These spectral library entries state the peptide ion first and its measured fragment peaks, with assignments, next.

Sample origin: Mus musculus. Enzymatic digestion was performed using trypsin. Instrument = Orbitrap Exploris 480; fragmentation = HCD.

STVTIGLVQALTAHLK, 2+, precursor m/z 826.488
110.071=50.0 = H immonium
120.081=76.8
129.102=53.2 = y1-H2O
136.075=42.5
147.112=25.1 = y1
171.076=15.2 = b2-H2O
173.128=35.7
175.119=49.8
183.113=15.0
185.092=17.3
187.144=15.6
189.086=21.6 = b2
201.123=35.5
212.103=30.9
226.118=48.3
242.112=26.9
242.148=15.0
244.164=25.7
246.156=35.7
251.149=15.5
262.118=48.5
266.112=13.9
270.145=27.7 = b3-H2O
283.140=19.6
288.201=17.7
316.150=18.6
327.204=22.2
339.203=30.1
355.201=16.5
371.190=58.2 = b4-H2O
389.202=28.8 = b4
397.255=21.9 = y3
435.168=36.4
436.171=45.9
548.246=14.6
549.252=27.7
555.292=21.2
569.345=18.9 = y5
712.441=32.5
724.382=15.9
753.461=22.7 = y7
850.416=19.8
859.477=16.1
864.491=14.7 = y8-NH3
881.524=29.0 = y8
891.497=15.1
892.458=20.0
968.442=14.4
980.591=43.8 = y9
999.440=25.6
1050.527=14.9
1078.536=22.6
1083.474=14.1
1093.682=17.6 = y10
1112.527=15.3
1150.695=100.0 = y11
1168.698=20.5
1183.562=18.3
1213.593=24.5
1238.571=17.4
1263.785=24.3 = y12
1312.630=15.0
1364.825=15.9 = y13
1369.625=27.8
Reliability: near certain

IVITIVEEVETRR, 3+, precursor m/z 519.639
110.071=29.1
112.087=4.7 = R-NH3 immonium
117.066=5.0
120.081=62.2
127.086=5.1
129.102=51.5
130.065=5.4
130.086=9.7
136.076=23.9
143.118=5.0
147.113=18.1
155.080=5.2
158.093=4.5 = y1-NH3
159.092=5.2
169.133=5.4
173.128=6.4
175.119=33.8 = y1
183.149=5.5
185.165=73.2 = a2
186.123=12.1
187.144=27.0 = internal IT-CO
197.128=14.8 = internal IT-H2O
199.180=5.3
201.123=11.2 = internal VE-CO
213.087=6.8
213.159=33.6 = b2
214.159=4.5
215.138=22.5 = internal IT
229.119=6.5 = internal VE
246.124=12.4
274.119=9.7
275.209=4.4
276.167=8.2
310.212=12.1
326.171=4.3
332.229=14.1
395.215=7.8 = y6 2+
404.226=10.8
432.271=6.2 = y3
445.312=16.5
459.734=5.1 = y7 2+
503.303=6.1
507.270=5.2
509.270=15.7 = y8 2+
565.812=22.3 = y9 2+
566.321=9.4
594.327=4.7
616.335=54.1 = y10 2+
650.862=4.3
654.330=7.9
663.872=5.3 = y11-H2O 2+
672.877=100.0 = y11 2+
722.411=20.2 = y12 2+
745.418=6.2
772.392=6.1 = y6-NH3
844.493=6.4
901.397=9.6
902.443=4.4
918.469=7.4 = y7
957.498=4.3
1000.497=12.5 = y8-NH3
1001.487=5.5
1017.528=6.0 = y8
1113.596=4.4 = y9-NH3
Reliability: near certain

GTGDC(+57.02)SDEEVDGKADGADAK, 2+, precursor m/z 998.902
111.057=14.3
129.102=30.9 = y1-H2O
130.086=11.0 = y1-NH3
131.082=10.3 = a2
133.043=9.9 = C(cam) immonium
136.076=9.2
147.113=29.4 = y1
159.076=14.0 = b2
175.119=17.7
179.049=8.8
198.088=10.4 = b3-H2O
218.150=84.2 = y2
331.124=17.5 = b4
333.088=11.6 = internal GDC(+57.02)
333.177=30.1 = y3
348.152=12.2
363.096=13.5 = internal DC(+57.02)S
404.217=9.0 = y4
461.234=84.3 = y5
473.144=12.0 = b5-H2O
491.155=17.4 = b5
492.143=9.8
576.261=43.7 = y6
589.344=12.1
615.274=19.6
647.298=68.8 = y7
675.204=16.5 = b7-H2O
693.212=19.7 = b7
718.380=18.6
730.295=14.3
775.398=11.8 = y8
804.248=13.7 = b8-H2O
814.406=9.6 = y9-H2O
822.260=12.5 = b8
824.842=9.3 = y16-H2O 2+
829.375=9.2
832.414=100.0 = y9
833.846=34.5 = y16 2+
890.429=9.4
919.873=29.4 = y18 2+
929.437=12.2 = y10-H2O
933.289=17.9 = b9-H2O
934.448=16.4
935.418=17.5
947.442=94.1 = y10
951.306=11.7 = b9
959.385=10.5
981.426=13.8
982.469=10.4
989.904=33.8 = precursor-H2O 2+
1032.361=12.1 = b10-H2O
1046.509=59.6 = y11
1050.366=11.5 = b10
1060.564=9.2
1087.471=9.0
1157.529=14.2 = y12-H2O
1165.395=13.5 = b11
1175.554=47.1 = y12
1286.603=12.0
1304.593=33.8 = y13
1419.620=21.1 = y14
1506.657=27.2 = y15
1536.571=14.1 = b15
1779.677=10.7 = b18
Reliability: near certain

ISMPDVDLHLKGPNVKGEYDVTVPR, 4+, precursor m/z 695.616
110.071=19.5 = H immonium
120.081=31.0
129.102=53.7
136.076=19.3 = Y immonium
143.082=23.6
169.134=18.3 = internal VP-CO
173.128=39.5 = a2
175.119=13.8 = y1
183.112=16.6 = b2-H2O
191.085=19.4
197.128=18.5 = internal VP
199.180=20.3
201.123=58.8 = b2
213.087=40.1 = internal PD
233.165=35.0
251.150=14.3 = internal LH
255.145=13.0 = y2-NH3
261.159=11.0
272.171=24.7 = y2
312.153=11.9 = internal PDV
314.153=13.6 = b3-H2O
427.182=43.5 = internal PDVD
472.290=21.6 = y4
512.274=11.9
540.267=15.5 = internal PDVDL
557.317=26.6
571.357=52.4 = y5
581.832=11.2
582.327=56.3 = b16 3+
612.825=17.2 = y22 4+
613.080=11.4 = y22 4+ isotope
629.356=11.0
643.348=16.6
649.333=11.1
677.324=28.6 = internal PDVDLH
686.386=24.7 = y6
707.398=17.4
746.074=15.5 = y20 3+
765.899=27.9 = y14 2+
766.401=28.8 = y14 2+ isotope
784.417=12.2 = y21 3+
784.743=20.7
790.409=22.5
816.773=80.9 = y22 3+
829.945=34.4 = y15 2+
830.935=16.8
849.448=26.6 = y7
860.454=12.1 = y23 3+
873.418=15.8
874.403=12.1
886.489=32.4 = y16 2+
917.513=20.3
955.017=34.8 = y17 2+
970.493=15.7
978.486=14.7 = y8
1011.570=11.2 = y18 2+
1035.510=100.0 = y9
1057.511=13.0
1069.076=11.3 = y19 2+
1069.571=22.1 = y19 2+ isotope
1113.638=16.4
1163.621=41.0 = y10
1224.638=21.5 = y22 2+
1530.803=16.1 = y14
Reliability: near certain

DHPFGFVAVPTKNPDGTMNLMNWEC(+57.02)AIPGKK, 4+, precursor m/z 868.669
110.071=13.9 = H immonium
120.081=5.2 = F immonium
129.102=32.6 = y1-H2O
130.065=7.3
130.086=3.7 = y1-NH3
133.043=4.9 = C(cam) immonium
136.075=3.3
147.113=6.7 = y1
159.091=20.4 = W immonium
186.123=7.2 = internal GK
213.160=3.7
217.134=6.1 = internal PF-CO
225.098=13.5 = a2
235.082=3.5 = b2-H2O
236.066=10.9
245.128=3.8 = internal PF
246.090=3.8 = internal MN
253.093=61.0 = b2
272.171=6.4
275.207=4.1 = y2
283.176=20.0 = internal PGK
301.129=3.5 = internal NW
302.151=4.8 = internal PFG
327.202=8.5 = internal PTK
332.229=5.3 = y3
355.143=5.3
373.152=5.7
411.271=4.3 = y4-H2O
421.223=6.6
429.282=100.0 = y4
436.208=3.7 = b8 2+
441.245=6.0 = internal PTKN
449.218=8.0 = internal PFGF
497.215=3.4 = b4
542.366=7.0 = y5
548.287=7.0 = internal PFGFV
554.234=3.9 = b5
613.405=4.4 = y6
616.237=3.7 = internal PDGTMN
619.324=15.3 = internal PFGFVA
701.304=13.1 = b6
718.392=11.9
741.392=3.7
773.435=12.7 = y7
774.455=4.4
800.371=17.5 = b7
811.394=6.3
871.409=32.4 = b8
902.476=13.6 = y8
942.458=9.5
952.467=4.3 = b9-H2O
958.429=5.1
970.477=36.0 = b9
1013.479=6.8 = b19 2+
1056.481=12.7
1059.931=4.4
1070.518=3.7
1088.546=9.4 = y9
1169.564=7.2
1202.600=12.0 = y10
1234.559=3.5
1251.604=3.5 = y22 2+
1328.542=3.5
1333.637=6.5 = y11
Reliability: near certain